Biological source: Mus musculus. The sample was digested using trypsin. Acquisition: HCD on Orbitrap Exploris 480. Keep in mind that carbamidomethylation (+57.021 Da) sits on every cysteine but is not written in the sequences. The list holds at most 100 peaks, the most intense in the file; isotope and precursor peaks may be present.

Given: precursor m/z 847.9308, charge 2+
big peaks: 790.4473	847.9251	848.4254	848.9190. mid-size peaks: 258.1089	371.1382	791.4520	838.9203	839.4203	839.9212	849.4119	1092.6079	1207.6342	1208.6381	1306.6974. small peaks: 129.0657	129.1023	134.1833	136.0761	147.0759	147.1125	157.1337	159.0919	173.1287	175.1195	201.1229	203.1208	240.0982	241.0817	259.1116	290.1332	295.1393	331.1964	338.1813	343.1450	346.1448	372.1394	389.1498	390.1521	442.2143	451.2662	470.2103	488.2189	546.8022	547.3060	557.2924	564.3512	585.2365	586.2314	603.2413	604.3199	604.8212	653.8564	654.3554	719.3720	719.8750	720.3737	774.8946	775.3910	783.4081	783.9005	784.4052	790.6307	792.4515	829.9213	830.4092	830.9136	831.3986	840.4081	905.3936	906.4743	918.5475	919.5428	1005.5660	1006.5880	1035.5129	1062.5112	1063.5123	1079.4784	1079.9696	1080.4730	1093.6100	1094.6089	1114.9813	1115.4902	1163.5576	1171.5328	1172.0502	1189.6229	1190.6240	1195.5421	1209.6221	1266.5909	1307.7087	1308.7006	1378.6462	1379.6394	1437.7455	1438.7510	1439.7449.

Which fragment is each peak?
136.0761 is immonium Y; 175.1195 is y1; 240.0982 is b2-H2O; 241.0817 is b2-NH3; 258.1089 is b2; 259.1116 is b2 isotope; 338.1813 is y2; 346.1448 is internal MVD; 371.1382 is b3-H2O; 372.1394 is b3-H2O isotope; 389.1498 is b3; 390.1521 is b3 isotope; 451.2662 is y3; 470.2103 is b4-H2O; 488.2189 is b4; 546.8022 is y9 2+; 547.3060 is y9 2+ isotope; 564.3512 is y4; 585.2365 is b5-H2O; 603.2413 is b5; 604.3199 is y10 2+; 604.8212 is y10 2+ isotope; 653.8564 is y11 2+; 654.3554 is y11 2+ isotope; 719.3720 is y12 2+; 719.8750 is y12 2+ isotope; 720.3737 is y12 2+ 2nd isotope; 774.8946 is y13-NH3 2+; 775.3910 is y13-NH3 2+ isotope; 783.4081 is y13 2+; 790.4473 is y6; 791.4520 is y6 isotope; 792.4515 is y6 2nd isotope; 838.9203 is precursor-H2O 2+; 839.4203 is precursor-H2O 2+ isotope; 839.9212 is precursor-H2O 2+ 2nd isotope; 847.9251 is precursor 2+; 848.4254 is precursor 2+ isotope; 905.3936 is b8; 918.5475 is y7; 919.5428 is y7 isotope; 1005.5660 is y8; 1092.6079 is y9; 1093.6100 is y9 isotope; 1094.6089 is y9 2nd isotope; 1189.6229 is y10-H2O; 1190.6240 is y10-NH3; 1207.6342 is y10; 1208.6381 is y10 isotope; 1306.6974 is y11; 1307.7087 is y11 isotope; 1437.7455 is y12; 1438.7510 is y12 isotope; 1439.7449 is y12 2nd isotope

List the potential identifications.
1) EQMVDSSKPELLYR [strong, 90%]

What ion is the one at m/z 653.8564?
m/z 653.8564 is y11 2+: the last 11 residues (VDSSKPELLYR), charge 2+.